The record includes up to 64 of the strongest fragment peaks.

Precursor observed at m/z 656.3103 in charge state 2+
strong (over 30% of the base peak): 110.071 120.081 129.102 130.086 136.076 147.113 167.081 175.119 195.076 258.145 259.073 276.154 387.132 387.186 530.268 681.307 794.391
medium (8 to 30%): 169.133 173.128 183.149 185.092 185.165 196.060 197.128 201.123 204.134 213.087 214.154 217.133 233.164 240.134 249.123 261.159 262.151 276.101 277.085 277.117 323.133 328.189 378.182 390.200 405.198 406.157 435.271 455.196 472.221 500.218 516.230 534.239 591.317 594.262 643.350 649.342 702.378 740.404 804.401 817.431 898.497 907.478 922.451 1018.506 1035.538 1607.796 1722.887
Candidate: EM(ox)QILFEEEK
Confidence in the match: 0.99
Elemental formula: C57H90N12O21S
Theoretical neutral mass: 1310.6064 Da
Mass error: -0.3 ppm
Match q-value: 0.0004
Precursor neutral mass: 1310.606 Da
Labelled peaks: 120.081 immonium F | 129.102 y1-18 | 130.086 y1-17 | 147.113 y1 | 213.087 b2-64 | 233.164 int LF-28 | 249.123 int FE-28 | 258.145 y2-18 | 259.073 b2-18 | 261.159 int LF | 276.101 int M(ox)Q | 276.154 y2 | 277.085 b2 | 277.117 int FE | 387.132 b3-18 | 387.186 y3-18 | 390.200 int LFE | 405.198 y3 | 406.157 int FEE | 500.218 b4-18 | 516.230 y4-18 | 534.239 y4 | 681.307 y5 | 794.391 y6 | 907.478 y7 | 1018.506 y8-17 | 1035.538 y8

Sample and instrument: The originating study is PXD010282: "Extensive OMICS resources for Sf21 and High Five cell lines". The study covers Spodoptera frugiperda and Trichoplusia ni. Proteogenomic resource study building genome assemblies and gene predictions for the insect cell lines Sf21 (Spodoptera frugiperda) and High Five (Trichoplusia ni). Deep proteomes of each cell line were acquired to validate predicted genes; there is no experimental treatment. Sample conditions: strain: Sf21; material: cells; extract: tryptic peptides, high pH reversed-phase prefractionated; method: MaxQuant Andromeda peak list, HCD FTMS. The protease used was trypsin. Fragment peaks have been charge-reduced to 1+ wherever their charge could be determined.